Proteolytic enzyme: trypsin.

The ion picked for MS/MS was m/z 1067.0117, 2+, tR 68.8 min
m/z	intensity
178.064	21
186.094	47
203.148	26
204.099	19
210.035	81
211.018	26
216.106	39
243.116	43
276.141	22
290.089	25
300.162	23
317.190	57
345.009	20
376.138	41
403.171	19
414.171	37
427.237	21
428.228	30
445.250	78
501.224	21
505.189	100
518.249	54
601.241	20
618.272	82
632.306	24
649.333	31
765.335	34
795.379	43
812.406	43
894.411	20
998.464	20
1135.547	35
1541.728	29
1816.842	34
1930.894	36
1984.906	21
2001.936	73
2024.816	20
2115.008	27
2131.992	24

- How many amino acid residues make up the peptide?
  It has 18 residues.

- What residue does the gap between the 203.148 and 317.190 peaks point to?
  The gap is 114.042, which matches asparagine (N), residue mass 114.043.

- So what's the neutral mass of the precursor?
  Using (m/z − 1.00728) × 2, the mass is 2132.009 Da.

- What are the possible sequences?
  1) TNC(cam)ELFEKLGEYGFQNAL, probability 99%

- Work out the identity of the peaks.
  * 186.094 = int(NA)
* 203.148 = y2
* 216.106 = b2
* 243.116 = int(QN)
* 276.141 = int(FQ)
* 290.089 = int(C(cam)E)
* 300.162 = y3-NH3
* 317.190 = y3
* 376.138 = b3
* 403.171 = int(C(cam)EL)
* 427.237 = y4-H2O
* 428.228 = y4-NH3
* 445.250 = y4
* 505.189 = b4
* 601.241 = b5-NH3
* 618.272 = b5
* 632.306 = y6-NH3
* 649.333 = y6
* 765.335 = b6
* 795.379 = y7-NH3
* 812.406 = y7
* 894.411 = b7
* 998.464 = y9
* 1135.547 = b9
* 1541.728 = b13
* 1816.842 = b15
* 1930.894 = b16
* 1984.906 = b17-NH3
* 2001.936 = b17

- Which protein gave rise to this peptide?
  Albumin (ALB, P49822), residues 414 to 431.